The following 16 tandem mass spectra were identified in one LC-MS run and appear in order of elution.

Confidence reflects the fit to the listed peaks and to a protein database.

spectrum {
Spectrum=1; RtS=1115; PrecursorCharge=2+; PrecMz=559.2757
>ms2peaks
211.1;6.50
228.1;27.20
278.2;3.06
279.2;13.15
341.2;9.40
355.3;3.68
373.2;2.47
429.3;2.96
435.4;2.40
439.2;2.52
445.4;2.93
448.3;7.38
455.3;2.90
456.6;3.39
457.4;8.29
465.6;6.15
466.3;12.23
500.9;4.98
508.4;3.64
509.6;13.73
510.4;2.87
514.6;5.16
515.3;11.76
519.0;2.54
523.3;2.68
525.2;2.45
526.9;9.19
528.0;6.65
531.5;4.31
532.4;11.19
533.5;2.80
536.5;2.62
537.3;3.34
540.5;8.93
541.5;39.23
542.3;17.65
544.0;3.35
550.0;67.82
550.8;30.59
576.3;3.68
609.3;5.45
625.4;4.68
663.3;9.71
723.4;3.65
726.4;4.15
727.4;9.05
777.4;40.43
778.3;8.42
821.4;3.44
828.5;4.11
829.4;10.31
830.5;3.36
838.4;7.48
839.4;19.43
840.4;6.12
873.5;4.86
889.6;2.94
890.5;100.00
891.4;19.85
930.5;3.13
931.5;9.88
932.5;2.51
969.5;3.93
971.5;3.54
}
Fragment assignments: y_5 576.3; y_6 +S 663.3; y_7 +N 777.4; y_8 +I 890.5; y_9++ +Q 509.6; b_2 +VQ 228.1; b_3 +I 341.2; b_4 +N 455.3; b_5 +S 542.3; b_9 971.5; y_8-NH3 873.5; b_2-NH3 211.1; b_5-NH3 525.2; parent-H2O++ 550.0; y_7 iso1 778.3; y_8 iso1 891.4
Rank 1: VQINSNDAEK
P(correct): 0.99
Modifications: none; Formula: C45H76N14O19; From protein: Formate dehydrogenase-H (Selenocysteine) (fdhF, Q180G2); Species: Clostridioides difficile

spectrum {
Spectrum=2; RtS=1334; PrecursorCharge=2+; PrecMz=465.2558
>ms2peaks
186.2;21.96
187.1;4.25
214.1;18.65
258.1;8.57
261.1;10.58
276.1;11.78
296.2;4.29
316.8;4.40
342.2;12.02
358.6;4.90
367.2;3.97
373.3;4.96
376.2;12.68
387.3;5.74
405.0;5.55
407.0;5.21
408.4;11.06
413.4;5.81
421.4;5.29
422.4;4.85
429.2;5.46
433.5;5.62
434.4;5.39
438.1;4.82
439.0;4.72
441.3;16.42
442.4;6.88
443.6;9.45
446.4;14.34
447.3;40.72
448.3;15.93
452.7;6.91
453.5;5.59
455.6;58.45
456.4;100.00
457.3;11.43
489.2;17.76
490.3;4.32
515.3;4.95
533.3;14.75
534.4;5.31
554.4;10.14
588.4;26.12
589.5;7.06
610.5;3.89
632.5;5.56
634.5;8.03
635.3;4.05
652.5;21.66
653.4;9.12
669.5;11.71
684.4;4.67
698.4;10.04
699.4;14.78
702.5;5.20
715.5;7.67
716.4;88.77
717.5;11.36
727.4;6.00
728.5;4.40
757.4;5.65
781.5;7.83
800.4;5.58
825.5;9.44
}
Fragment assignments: y_2 +NK 261.1; y_3 +D 376.2; y_4 +I 489.2; y_5 +V 588.4; y_6 +Q 716.4; y_7++ +V 408.4; b_2 +NV 214.1; b_3 +Q 342.2; b_4 +V 441.3; b_5 +I 554.4; b_6 +D 669.5; y_6-H2O 698.4; y_6-NH3 699.4; a_2 186.2; parent-H2O++ 456.4; y_4 iso1 490.3; y_5 iso1 589.5; y_6 iso1 717.5
Rank 1: NVQVIDNK
P(correct): 0.99
Modifications: none; Formula: C39H68N12O14; From protein: Flagellar M-ring protein (fliF, Q18CY4); Species: Clostridioides difficile

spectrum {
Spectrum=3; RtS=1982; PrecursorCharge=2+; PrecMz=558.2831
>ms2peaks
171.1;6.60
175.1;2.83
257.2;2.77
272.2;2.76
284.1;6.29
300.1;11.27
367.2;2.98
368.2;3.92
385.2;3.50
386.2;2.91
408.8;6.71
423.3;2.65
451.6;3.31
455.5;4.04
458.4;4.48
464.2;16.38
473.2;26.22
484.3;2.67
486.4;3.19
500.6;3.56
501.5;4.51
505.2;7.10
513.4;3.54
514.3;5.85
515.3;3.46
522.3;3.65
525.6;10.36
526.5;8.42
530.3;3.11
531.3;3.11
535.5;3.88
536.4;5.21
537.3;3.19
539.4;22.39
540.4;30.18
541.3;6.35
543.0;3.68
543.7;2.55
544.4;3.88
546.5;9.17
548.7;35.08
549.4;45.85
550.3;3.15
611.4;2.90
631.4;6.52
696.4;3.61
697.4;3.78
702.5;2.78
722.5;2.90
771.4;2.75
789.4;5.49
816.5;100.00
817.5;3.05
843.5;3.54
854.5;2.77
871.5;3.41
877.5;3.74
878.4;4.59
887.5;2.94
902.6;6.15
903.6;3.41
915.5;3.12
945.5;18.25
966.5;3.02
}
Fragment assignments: y_4 505.2; y_7 +PTL 816.5; y_8 +E 945.5; y_8++ 473.2; b_2 +GI 171.1; b_3 +E 300.1; b_6 +PTL 611.4; b_8 +NE 854.5; y_8-H2O++ 464.2; a_3 272.2; a_7 697.4; parent-H2O++ 549.4; y_7 iso1 817.5
Rank 1: GIEPTLNEDK
P(correct): 0.90
Modifications: none; Formula: C47H78N12O19; From protein: Endonuclease MutS2 (mutS2, Q189Q3); Species: Clostridioides difficile

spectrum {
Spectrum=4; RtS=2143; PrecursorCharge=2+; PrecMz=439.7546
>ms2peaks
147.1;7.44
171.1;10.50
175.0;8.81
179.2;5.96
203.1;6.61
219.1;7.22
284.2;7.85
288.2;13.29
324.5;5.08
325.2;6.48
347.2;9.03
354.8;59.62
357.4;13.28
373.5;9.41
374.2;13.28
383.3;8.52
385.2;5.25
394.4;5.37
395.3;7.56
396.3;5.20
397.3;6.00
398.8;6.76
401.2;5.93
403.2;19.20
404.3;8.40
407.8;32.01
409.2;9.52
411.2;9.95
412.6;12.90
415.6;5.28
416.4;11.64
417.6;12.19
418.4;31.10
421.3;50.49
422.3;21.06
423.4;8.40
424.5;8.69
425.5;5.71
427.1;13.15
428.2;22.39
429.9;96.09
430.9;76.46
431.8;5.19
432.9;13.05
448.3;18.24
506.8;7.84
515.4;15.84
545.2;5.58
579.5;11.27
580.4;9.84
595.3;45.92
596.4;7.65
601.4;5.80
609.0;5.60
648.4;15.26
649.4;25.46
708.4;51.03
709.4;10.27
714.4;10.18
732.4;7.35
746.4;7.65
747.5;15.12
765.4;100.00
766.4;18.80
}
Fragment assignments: y_1 +K 147.1; y_3 +SI 347.2; y_4 +T 448.3; y_5 +M[Oxidation] 595.3; y_6 +L 708.4; y_6++ 354.8; y_7 +G 765.4; y_7++ 383.3; b_2 +LG 171.1; b_3 +L 284.2; b_7 732.4; b_6-H2O 601.4; b_7-H2O 714.4; a_4 403.2; y_5 iso1 596.4; y_6 iso1 709.4; y_7 iso1 766.4
Rank 1: LGLM[Oxidation]TSIK
P(correct): 0.99
Modifications: oxidation on M4; Formula: C38H71N9O12S; From protein: Cell wall binding protein cwp13 (cwp13, Q186V9); Species: Clostridioides difficile

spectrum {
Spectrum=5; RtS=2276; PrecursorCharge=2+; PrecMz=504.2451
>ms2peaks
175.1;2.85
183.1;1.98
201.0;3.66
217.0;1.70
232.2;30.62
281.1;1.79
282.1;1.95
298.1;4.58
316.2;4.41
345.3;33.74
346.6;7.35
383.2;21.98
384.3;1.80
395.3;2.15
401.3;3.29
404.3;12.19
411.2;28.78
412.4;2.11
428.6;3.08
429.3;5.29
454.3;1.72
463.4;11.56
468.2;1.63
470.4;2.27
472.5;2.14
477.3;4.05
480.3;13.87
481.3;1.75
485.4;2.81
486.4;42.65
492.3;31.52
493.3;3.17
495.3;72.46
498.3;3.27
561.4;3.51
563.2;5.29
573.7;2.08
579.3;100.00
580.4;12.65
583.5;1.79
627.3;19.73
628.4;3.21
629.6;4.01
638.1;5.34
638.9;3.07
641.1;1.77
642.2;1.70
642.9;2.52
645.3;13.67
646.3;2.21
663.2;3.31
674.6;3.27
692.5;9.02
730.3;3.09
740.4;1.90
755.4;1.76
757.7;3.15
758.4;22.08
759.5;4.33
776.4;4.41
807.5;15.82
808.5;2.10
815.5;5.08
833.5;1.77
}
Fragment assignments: y_1 +R 175.1; y_2 +G 232.2; y_3 +L 345.3; y_4 +M[Oxidation] 492.3; y_5 +S 579.3; y_6 +L 692.5; y_7 +D 807.5; y_7++ 404.3; b_3 +EAD 316.2; b_4 +L 429.3; b_6 +SM[Oxidation] 663.2; b_7 +L 776.4; y_5-H2O 561.4; b_3-H2O 298.1; b_4-H2O 411.2; b_5-H2O 498.3; b_6-H2O 645.3; b_7-H2O 758.4; b_8-H2O 815.5; parent-H2O++ 495.3; b_4-H2O iso1 412.4; y_4 iso1 493.3; y_5 iso1 580.4; b_6-H2O iso1 646.3; b_7-H2O iso1 759.5; y_7 iso1 808.5
Rank 1: EADLSM[Oxidation]LGR
P(correct): 0.99
Modifications: oxidation on M6; Formula: C40H70N12O16S; From protein: Chaperonin GroEL (groEL, Q18CT5); Species: Clostridioides difficile

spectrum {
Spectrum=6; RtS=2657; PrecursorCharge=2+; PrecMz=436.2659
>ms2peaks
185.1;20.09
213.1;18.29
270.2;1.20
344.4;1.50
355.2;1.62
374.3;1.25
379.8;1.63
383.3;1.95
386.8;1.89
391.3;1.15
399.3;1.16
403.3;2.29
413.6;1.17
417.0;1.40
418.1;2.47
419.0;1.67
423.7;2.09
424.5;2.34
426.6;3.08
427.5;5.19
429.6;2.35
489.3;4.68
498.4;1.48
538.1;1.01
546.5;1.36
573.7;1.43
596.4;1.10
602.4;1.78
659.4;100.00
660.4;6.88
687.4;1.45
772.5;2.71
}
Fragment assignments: y_3 +LNK 374.3; y_4 +D 489.3; y_6 +GI 659.4; y_7 +I 772.5; b_2 +VI 213.1; a_2 185.1; parent-H2O++ 427.5; y_6 iso1 660.4
Rank 1: VIGIDLNK
P(correct): 0.99
Modifications: none; Formula: C39H70N10O12; From protein: S1 RNA-binding domain-containing protein (CD630_01450, Q18CN4); Species: Clostridioides difficile

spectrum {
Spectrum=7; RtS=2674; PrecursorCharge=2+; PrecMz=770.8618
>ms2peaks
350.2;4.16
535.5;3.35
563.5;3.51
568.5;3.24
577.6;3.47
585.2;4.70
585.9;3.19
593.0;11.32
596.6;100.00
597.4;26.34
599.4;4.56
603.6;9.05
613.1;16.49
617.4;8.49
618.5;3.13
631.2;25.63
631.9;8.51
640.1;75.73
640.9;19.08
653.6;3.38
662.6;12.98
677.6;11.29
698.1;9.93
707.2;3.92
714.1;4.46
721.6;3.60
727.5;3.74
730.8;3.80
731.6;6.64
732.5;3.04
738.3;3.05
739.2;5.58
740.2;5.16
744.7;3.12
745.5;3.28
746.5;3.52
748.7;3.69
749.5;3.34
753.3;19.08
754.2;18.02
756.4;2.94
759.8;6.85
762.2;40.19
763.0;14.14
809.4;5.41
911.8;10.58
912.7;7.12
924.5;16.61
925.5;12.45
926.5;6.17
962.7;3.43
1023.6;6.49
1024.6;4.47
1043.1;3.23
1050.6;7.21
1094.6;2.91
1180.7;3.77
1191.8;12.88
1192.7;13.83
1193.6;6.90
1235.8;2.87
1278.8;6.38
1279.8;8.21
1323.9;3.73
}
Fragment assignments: y_5 662.6; y_6 +M[Oxidation] 809.4; y_7 +D 924.5; y_8 +V 1023.6; y_10 +PA 1191.8; y_10++ 596.6; y_11 +S 1278.8; y_11++ 640.1; y_12++ +Y 721.6; b_3 +VYS 350.2; b_6 +PAV 617.4; b_11 1235.8; y_11-H2O++ 631.2; b_6-H2O 599.4; parent-H2O++ 762.2; b_6 iso1 618.5; y_7 iso1 925.5; y_8 iso1 1024.6
Rank 1: VYSPAVDM[Oxidation]ENIMR
P(correct): 0.98
Modifications: oxidation on M8; Formula: C65H105N17O22S2; From protein: Radical SAM-superfamily protein (CD630_11580, Q18B18); Species: Clostridioides difficile

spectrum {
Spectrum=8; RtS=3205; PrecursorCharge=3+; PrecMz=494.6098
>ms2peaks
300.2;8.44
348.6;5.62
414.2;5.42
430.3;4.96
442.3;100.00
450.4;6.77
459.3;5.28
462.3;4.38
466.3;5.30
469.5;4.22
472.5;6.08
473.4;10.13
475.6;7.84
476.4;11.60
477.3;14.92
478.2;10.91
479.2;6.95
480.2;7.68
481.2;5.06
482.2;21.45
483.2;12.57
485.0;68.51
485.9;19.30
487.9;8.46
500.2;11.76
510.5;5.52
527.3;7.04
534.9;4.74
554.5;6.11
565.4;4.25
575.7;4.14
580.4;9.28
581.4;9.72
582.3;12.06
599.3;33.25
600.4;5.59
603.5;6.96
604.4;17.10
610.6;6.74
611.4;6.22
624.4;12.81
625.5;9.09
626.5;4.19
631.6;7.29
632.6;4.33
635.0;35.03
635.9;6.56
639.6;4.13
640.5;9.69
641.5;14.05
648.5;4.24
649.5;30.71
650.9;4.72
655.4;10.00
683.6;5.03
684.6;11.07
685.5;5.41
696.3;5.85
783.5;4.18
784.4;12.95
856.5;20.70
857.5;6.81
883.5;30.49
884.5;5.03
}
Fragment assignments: y_6 655.4; y_8 +PM 883.5; y_8++ 442.3; b_5 500.2; b_6 +V 599.3; b_7 +P 696.3; b_5-H2O 482.2; b_6-H2O 581.4; b_6-NH3 582.3; y_3-NH3 or b_6++ 300.2; b_6 iso1 600.4; y_8 iso1 884.5
Rank 1: LNSNAVPMQLPIGK
P(correct): 0.99
Modifications: none; Formula: C65H112N18O19S; From protein: Elongation factor G (fusA, Q18CF4); Species: Clostridioides difficile

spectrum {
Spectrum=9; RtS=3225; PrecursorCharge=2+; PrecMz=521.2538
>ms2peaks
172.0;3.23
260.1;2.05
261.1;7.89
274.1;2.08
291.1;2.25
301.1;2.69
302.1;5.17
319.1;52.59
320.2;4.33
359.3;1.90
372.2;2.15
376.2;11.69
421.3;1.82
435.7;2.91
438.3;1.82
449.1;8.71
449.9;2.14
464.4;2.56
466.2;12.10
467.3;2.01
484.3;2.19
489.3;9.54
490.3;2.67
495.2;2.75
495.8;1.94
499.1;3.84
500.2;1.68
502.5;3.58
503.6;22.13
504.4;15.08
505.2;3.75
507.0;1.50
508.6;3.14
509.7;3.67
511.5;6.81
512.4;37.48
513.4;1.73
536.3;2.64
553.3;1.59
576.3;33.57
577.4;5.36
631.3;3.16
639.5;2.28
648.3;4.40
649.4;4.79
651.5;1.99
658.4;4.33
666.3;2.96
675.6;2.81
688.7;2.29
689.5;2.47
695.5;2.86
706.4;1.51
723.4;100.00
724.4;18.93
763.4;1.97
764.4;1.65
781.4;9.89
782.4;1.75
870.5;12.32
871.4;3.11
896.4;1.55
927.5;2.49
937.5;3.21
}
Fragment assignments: y_2 +NK 261.1; y_3 +D 376.2; y_4 +I 489.3; y_5 +S 576.3; y_6 +F 723.4; y_7 +F 870.5; y_7++ 435.7; y_8 +G 927.5; y_8++ 464.4; b_2 +NG 172.0; b_3 +F 319.1; b_4 +F 466.2; b_5 +S 553.3; b_6 +I 666.3; b_7 +D 781.4; b_3-H2O 301.1; b_3-NH3 302.1; b_4-NH3 449.1; b_5-NH3 536.3; b_6-H2O 648.3; b_6-NH3 649.4; a_3 291.1; parent-H2O++ 512.4; b_4-NH3 iso1 449.9; b_4 iso1 467.3; y_4 iso1 490.3; y_5 iso1 577.4; y_6 iso1 724.4; b_7 iso1 782.4; y_7 iso1 871.4
Rank 1: NGFFSIDNK
P(correct): 0.99
Modifications: none; Formula: C47H68N12O15; From protein: Glutamine--tRNA ligase (glnS, Q188C8); Species: Clostridioides difficile

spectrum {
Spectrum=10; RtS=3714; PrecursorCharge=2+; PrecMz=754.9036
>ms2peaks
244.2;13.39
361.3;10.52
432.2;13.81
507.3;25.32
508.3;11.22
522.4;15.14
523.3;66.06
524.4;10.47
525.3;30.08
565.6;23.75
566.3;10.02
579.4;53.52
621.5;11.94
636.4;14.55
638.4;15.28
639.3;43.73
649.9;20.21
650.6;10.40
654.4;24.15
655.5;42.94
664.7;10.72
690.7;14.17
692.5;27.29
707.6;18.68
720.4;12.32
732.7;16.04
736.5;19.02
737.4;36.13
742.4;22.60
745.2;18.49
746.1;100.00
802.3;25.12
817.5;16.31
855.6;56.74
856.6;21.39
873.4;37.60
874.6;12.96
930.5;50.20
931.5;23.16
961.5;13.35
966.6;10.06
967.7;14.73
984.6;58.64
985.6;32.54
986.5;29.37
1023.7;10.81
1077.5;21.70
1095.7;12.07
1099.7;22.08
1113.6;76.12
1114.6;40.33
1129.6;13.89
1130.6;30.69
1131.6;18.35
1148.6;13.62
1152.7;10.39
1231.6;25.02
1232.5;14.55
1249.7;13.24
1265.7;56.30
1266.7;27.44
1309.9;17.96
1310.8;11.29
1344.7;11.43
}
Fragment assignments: y_3 +TIK 361.3; y_4 +A 432.2; y_5 +F 579.4; y_6 +I 692.5; y_7 +Y 855.6; y_8 +E 984.6; y_9 +E 1113.6; y_10++ +K 621.5; y_11++ +G 649.9; b_5 525.3; b_6 +E 654.4; b_7 +Y 817.5; b_8 +I 930.5; b_9 +F 1077.5; b_10 +A 1148.6; b_11 +T 1249.7; y_8-H2O 966.6; b_5-H2O 507.3; b_10-H2O 1130.6; b_11-H2O 1231.6; b_12-H2O 1344.7; parent-H2O++ 746.1; y_7 iso1 856.6; b_8 iso1 931.5; y_8 iso1 985.6; y_9 iso1 1114.6; b_11-H2O iso1 1232.5
Rank 1: [Gln->pyro-Glu]-QVGKEEYIFATIK
P(correct): 0.99
Modifications: cyclisation to pyroglutamate on the N-terminus; Formula: C71H109N15O21; From protein: Glycine--tRNA ligase beta subunit (glyS, Q182B8); Species: Clostridioides difficile

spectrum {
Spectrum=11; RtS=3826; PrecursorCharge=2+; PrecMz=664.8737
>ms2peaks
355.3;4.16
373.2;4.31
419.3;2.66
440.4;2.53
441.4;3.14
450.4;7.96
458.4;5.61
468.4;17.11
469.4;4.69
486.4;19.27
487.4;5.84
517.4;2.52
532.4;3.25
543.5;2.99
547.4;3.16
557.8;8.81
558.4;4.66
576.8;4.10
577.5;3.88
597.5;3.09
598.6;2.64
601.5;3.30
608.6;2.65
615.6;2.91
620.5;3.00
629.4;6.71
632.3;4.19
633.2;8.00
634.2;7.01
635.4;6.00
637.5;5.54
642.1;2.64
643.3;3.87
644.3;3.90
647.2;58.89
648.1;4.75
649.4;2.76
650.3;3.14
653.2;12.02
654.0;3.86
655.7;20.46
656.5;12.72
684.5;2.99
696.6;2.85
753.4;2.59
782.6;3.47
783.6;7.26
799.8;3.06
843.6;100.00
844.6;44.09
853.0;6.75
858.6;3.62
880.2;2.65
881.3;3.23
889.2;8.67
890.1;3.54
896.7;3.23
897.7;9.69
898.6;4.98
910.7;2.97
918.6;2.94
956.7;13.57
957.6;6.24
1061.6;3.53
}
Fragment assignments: y_3 +EDR 419.3; y_4 +L 532.4; y_7 +PLT 843.6; y_8 +L 956.7; b_4 373.2; b_5 +L 486.4; b_7 +PL 696.6; b_9 +TL 910.7; b_4-H2O 355.3; b_5-H2O 468.4; a_5 458.4; parent-H2O++ 655.7; b_5-H2O iso1 469.4; b_5 iso1 487.4; y_7 iso1 844.6; y_8 iso1 957.6
Rank 1: GTTLLPLTLEDR
P(correct): 0.90
Modifications: none; Formula: C58H101N15O20; From protein: Alpha-mannosidase (CD630_30120, Q184K1); Species: Clostridioides difficile

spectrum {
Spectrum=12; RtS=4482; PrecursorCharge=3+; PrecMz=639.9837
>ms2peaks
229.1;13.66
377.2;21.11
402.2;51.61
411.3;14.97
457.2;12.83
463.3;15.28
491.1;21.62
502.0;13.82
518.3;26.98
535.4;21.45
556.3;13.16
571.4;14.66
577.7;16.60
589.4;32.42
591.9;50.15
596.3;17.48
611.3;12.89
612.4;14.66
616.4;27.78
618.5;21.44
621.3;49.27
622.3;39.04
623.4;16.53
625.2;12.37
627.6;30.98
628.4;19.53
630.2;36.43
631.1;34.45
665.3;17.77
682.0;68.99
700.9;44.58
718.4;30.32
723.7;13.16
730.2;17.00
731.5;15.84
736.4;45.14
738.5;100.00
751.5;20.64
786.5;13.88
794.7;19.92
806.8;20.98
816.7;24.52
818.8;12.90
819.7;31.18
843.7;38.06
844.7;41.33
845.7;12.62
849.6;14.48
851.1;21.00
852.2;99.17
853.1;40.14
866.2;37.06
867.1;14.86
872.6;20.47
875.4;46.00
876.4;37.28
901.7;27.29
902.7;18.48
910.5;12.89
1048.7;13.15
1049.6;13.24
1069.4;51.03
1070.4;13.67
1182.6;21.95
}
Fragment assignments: y_4 518.3; y_5 +A 589.4; y_6 +F 736.4; y_7 +I 849.6; y_13++ 731.5; b_4 457.2; b_10 1069.4; b_10++ 535.4; b_11 +I 1182.6; b_11++ 591.9; b_12++ +F 665.3; b_13++ +A 700.9; b_14++ +T 751.5; b_16++ +EL 872.6; y_5-H2O 571.4; b_10 iso1 1070.4
Rank 1: NPNMPTGDIEIFATELR
P(correct): 0.90
Modifications: none; Formula: C83H132N22O28S; From protein: Aspartate--tRNA ligase (aspS, Q183H4); Species: Clostridioides difficile

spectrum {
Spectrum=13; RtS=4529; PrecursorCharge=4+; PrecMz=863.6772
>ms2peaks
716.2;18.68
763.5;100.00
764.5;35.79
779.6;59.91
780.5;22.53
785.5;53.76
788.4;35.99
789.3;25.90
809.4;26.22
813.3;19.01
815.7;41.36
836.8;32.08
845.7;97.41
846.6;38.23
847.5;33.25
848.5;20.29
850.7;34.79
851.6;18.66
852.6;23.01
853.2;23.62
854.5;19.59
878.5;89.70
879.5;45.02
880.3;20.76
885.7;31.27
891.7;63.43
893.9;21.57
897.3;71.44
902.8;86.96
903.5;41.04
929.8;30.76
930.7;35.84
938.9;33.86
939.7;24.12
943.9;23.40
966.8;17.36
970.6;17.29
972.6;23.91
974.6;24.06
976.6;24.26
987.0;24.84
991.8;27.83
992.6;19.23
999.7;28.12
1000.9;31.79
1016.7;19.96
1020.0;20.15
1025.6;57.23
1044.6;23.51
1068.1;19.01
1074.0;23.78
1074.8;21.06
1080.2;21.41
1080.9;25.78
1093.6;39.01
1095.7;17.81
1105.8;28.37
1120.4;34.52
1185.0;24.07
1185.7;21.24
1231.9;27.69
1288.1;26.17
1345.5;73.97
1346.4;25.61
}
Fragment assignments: y_7 763.5; y_8 +D 878.5; y_18++ 938.9; y_19++ +A 974.6; b_15++ 788.4; b_16++ +N 845.7; b_17++ +P 893.9; b_19++ +VD 1000.9; b_20++ +S 1044.6; b_26++ 1345.5; y_7 iso1 764.5; y_8 iso1 879.5
Rank 1: TIYVGIGDEKVDLTANPVDSTGTNLDPSAEGFR
P(correct): 0.90
Modifications: none; Formula: C149H235N39O55; From protein: Cell wall binding protein cwp2 (cwp2, Q183M5); Species: Clostridioides difficile

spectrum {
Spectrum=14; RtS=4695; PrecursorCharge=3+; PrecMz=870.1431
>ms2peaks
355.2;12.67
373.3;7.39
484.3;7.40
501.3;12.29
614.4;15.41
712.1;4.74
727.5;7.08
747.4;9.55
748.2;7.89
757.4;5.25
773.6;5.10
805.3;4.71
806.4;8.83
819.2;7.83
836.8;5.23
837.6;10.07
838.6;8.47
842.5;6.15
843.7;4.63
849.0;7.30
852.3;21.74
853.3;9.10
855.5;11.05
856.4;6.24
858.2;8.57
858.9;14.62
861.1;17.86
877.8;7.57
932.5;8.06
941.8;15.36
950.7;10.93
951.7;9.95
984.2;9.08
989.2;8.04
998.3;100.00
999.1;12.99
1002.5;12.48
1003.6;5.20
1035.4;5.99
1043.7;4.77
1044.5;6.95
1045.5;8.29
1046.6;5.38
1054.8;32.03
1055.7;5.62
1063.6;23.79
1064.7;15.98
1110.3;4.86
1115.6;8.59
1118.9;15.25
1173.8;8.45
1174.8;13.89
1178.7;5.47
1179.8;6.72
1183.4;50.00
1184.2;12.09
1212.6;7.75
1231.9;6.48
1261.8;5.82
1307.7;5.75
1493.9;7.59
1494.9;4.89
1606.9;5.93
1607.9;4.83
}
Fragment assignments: y_3 +EPK 373.3; y_4 +Q 501.3; y_5 +L 614.4; y_6 +I 727.5; y_7 +Q 855.5; y_8 +M[Oxidation] 1002.5; y_9 +L 1115.6; y_13++ 773.6; b_8 837.6; b_9 +L 950.7; b_10 +L 1063.6; b_11 +D 1178.7; b_12 +E 1307.7; b_13++ +D 712.1; b_14 +A 1493.9; b_14++ 747.4; b_15 +L 1606.9; b_17++ +M[Oxidation]Q 941.8; b_18++ +I 998.3; b_19++ +L 1054.8; b_20++ +Q 1118.9; b_21++ +E 1183.4; b_22++ +P 1231.9; y_3-H2O 355.2; y_4-NH3 484.3; b_18-H2O++ 989.2; b_17-H2O++ or b_9-H2O 932.5; y_7 iso1 856.4; y_8 iso1 1003.6; b_10 iso1 1064.7; b_14 iso1 1494.9; b_15 iso1 1607.9
Rank 1: IPVLATLELLDEDALM[Oxidation]QILQEPK
P(correct): 0.99
Modifications: oxidation on M16; Formula: C117H198N26O38S; From protein: ATP-dependent Clp protease ATP-binding subunit ClpX (clpX, Q180E8); Species: Clostridioides difficile

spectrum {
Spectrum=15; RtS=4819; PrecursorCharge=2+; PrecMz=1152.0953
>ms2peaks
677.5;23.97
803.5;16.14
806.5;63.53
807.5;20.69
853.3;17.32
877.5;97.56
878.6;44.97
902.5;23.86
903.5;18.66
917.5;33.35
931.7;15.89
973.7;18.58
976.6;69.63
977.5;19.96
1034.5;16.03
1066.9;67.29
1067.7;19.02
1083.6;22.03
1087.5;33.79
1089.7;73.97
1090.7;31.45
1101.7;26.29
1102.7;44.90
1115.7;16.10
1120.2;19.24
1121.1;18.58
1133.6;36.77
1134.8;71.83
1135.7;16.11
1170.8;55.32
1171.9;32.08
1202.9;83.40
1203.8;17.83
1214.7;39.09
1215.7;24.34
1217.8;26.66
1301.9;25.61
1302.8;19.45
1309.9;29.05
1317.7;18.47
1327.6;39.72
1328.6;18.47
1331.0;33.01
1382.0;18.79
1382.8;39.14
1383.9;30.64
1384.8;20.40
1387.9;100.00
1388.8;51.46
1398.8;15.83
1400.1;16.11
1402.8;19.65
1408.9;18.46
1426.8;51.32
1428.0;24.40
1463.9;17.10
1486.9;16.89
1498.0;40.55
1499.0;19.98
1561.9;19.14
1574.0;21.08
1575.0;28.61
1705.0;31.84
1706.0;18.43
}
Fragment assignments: y_5 677.5; y_6 +E 806.5; y_7 +A 877.5; y_8 +V 976.6; y_9 +L 1089.7; y_10 +L 1202.9; y_11 +V 1301.9; y_13 +EM 1561.9; b_10 1101.7; b_11 +L 1214.7; b_13 +LV 1426.8; b_14 +A 1498.0; b_10-H2O 1083.6; b_12-H2O 1309.9; b_13-H2O 1408.9; a_13 1398.8; y_6 iso1 807.5; y_7 iso1 878.6; y_8 iso1 977.5; y_9 iso1 1090.7; y_10 iso1 1203.8; b_11 iso1 1215.7; y_11 iso1 1302.8; b_13 iso1 1428.0; b_14 iso1 1499.0
Rank 1: EGIDTLLEMVLLVAEMEELR
P(correct): 0.90
Modifications: none; Formula: C100H171N23O34S2; From protein: Translation initiation factor IF-2 (infB, Q18BH4); Species: Clostridioides difficile

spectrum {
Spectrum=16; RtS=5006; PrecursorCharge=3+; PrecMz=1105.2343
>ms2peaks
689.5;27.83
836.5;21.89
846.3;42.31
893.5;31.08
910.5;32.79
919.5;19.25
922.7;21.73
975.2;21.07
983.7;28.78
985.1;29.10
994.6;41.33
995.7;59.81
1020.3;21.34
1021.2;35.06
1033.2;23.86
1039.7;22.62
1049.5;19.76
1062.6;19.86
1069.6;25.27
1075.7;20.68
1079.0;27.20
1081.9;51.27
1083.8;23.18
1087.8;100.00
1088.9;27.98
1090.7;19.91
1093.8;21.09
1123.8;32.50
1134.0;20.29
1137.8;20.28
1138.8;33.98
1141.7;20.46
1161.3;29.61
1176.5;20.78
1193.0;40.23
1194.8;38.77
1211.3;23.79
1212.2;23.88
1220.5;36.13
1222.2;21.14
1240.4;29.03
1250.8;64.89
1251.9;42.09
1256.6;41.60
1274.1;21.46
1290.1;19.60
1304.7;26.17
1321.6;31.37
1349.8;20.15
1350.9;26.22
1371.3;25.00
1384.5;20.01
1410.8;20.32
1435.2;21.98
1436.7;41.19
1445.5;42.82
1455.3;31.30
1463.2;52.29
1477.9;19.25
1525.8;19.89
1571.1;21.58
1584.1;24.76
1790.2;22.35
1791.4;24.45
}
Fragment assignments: y_6 689.5; y_7 +F 836.5; y_8 +G 893.5; y_9 +T 994.6; y_10 +E 1123.8; y_11 +A 1194.8; y_13 +SE 1410.8; y_21++ 1138.8; b_9 910.5; b_12 +GAV 1137.8; b_13 +I 1250.8; b_14 +V 1349.8; b_15 +Q 1477.9; b_17++ +NV 846.3; b_18 +V 1790.2; b_24++ 1211.3; b_29++ 1463.2; b_13 iso1 1251.9; b_18 iso1 1791.4
Rank 1: QIAINAGLEGAVIVQNVVNSEAETGFDALNEK
P(correct): 0.90
Modifications: none; Formula: C143H233N39O51; From protein: Chaperonin GroEL (groEL, Q18CT5); Species: Clostridioides difficile

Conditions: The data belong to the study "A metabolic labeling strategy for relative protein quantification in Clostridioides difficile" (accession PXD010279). Derived from Clostridioides difficile 630. Conditions of this sample: strain: 630Δerm; material: cells; extract: cytosolic protein fraction; medium: brain heart infusion (BHI) complex medium; time: late exponential phase; internal standard: 15N-labelled cells grown on 15N-CDCM. The peptides come from proteins digested with trypsin. Instrument = LTQ Orbitrap Velos; fragmentation = CID. Fragment m/z values are accurate only to about 0.5.